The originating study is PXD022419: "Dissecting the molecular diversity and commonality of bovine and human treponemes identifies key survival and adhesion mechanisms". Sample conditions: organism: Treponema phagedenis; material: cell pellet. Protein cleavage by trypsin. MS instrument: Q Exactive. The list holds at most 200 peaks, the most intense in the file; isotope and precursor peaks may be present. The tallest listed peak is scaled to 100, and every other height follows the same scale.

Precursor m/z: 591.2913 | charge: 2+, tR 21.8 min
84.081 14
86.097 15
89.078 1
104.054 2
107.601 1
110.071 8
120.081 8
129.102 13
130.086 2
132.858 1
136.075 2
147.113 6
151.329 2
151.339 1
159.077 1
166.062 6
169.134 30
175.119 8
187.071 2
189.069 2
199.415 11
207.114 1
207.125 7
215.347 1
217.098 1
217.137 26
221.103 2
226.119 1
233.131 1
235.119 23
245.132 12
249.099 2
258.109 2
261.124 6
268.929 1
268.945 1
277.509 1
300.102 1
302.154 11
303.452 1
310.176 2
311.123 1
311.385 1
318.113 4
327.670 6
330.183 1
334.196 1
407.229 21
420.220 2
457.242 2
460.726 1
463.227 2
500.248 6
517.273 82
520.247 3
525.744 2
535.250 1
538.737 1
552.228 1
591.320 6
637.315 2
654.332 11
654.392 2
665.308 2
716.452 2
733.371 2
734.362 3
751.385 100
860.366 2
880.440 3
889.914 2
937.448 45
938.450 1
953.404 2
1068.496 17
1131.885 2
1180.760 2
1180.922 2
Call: LMGEPHPSGTR
Confidence in the match: 99%
Modified residues: none
Elemental formula: C49H80N16O16S
Precursor mass error: +1.8 ppm
Intensity explained: 68%
Backbone bonds with an ion: 8 of 10
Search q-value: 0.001
Protein match: Alanine--tRNA ligase (alaS, A0A0B7GYM9)
Measured neutral mass: 1180.568 Da
Specificity: one end was not made by the enzyme
Peak labels: Imm-L/I = 86.097, Imm-M = 104.054, Imm-H = 110.071, int(GT) = 159.077, y1 = 175.119, int(GE) = 187.071, int(MG) = 189.069, int(PH-CO) = 207.125, a2 = 217.137, int(PH) = 235.119, b2 = 245.132, int(MGE-H2O) = 300.102, b3 = 302.154, int(MGE) = 318.113, y6^2 = 327.670, y4 = 420.220, y5-NH3 = 500.248, y5 = 517.273, y10-H2O^2 = 525.744, a6 = 637.315, y6 = 654.332, b6 = 665.308, y7-H2O = 733.371, y7-NH3 = 734.362, y7 = 751.385, y9 = 937.448, y9 13C = 938.450, y10 = 1068.496